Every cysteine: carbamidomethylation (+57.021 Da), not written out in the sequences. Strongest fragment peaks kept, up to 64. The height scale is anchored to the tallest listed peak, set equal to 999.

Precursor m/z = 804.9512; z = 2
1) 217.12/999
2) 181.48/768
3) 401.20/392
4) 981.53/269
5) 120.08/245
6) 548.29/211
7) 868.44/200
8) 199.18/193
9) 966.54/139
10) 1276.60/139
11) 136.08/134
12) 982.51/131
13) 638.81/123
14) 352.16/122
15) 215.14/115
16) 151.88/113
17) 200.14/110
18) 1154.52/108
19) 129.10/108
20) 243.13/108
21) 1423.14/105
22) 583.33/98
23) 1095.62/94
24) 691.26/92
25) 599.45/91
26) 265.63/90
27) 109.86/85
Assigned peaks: 868.44 y7; 981.53 y8; 120.08 imm. F
Sequence: KGDIITIRTESTFK (60%)

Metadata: This one is from Homo sapiens. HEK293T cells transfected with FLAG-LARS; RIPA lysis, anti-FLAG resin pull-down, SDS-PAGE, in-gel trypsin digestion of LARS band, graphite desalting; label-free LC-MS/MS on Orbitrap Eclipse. Sample conditions: strain: HEK293T; material: cells; genotype: overexpression of FLAG-tagged LARS; extract: anti-FLAG affinity purification, in-gel digest of LARS band. enzyme=trypsin. These spectra were measured on Orbitrap Eclipse.